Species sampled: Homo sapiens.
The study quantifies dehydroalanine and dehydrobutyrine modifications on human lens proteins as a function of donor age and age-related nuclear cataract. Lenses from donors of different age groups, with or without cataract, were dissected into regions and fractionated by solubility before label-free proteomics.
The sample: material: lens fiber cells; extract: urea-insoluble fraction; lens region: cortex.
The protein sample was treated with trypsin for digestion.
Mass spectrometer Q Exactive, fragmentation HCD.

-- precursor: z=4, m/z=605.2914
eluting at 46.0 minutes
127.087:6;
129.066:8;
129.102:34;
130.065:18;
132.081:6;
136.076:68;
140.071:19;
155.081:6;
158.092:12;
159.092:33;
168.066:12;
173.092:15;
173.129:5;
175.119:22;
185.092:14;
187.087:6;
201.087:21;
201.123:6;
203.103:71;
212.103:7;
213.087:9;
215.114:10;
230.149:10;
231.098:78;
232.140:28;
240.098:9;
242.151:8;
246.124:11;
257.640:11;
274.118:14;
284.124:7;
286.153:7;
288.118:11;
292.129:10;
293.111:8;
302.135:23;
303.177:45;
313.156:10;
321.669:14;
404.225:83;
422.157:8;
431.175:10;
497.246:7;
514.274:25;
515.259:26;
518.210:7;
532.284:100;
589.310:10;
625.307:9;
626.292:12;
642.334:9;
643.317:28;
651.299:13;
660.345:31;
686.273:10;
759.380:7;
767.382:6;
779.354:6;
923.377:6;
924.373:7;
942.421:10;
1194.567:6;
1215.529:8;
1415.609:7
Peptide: TEAESWYQTKYEELQQTAGR
Match confidence: confident
Modified residues: none | Elemental formula: C105H156N28O38
Ion assignments: y5 = 532.284; y4 = 404.225; b2 = 231.098; a2 = 203.103; imm. Y = 136.076; y3 = 303.177; imm. W = 159.092; y6 = 660.345; y2 = 232.140; y6-NH3 = 643.317; y5-NH3 = 515.259; y5-H2O = 514.274; b3 = 302.135; y1 = 175.119; int EA = 201.087; int TA = 173.092; y6-H2O(2+) = 321.669; int SW = 274.118; y1-NH3 = 158.092; y5-H2O(2+) = 257.640; int SW-CO = 246.124; int AES = 288.118; int TK = 230.149; int YQ = 292.129; b4 = 431.175; b6-H2O = 686.273; y2-NH3 = 215.114; y6-H2O = 642.334; b2-H2O = 213.087; int YEE = 422.157; int AG = 129.066; int LQ = 242.151; int YE = 293.111; y3-NH3 = 286.153; b3-H2O = 284.124; b5 = 518.210; y10 = 1194.567; int TA-H2O = 155.081; y13-H2O(2+) = 767.382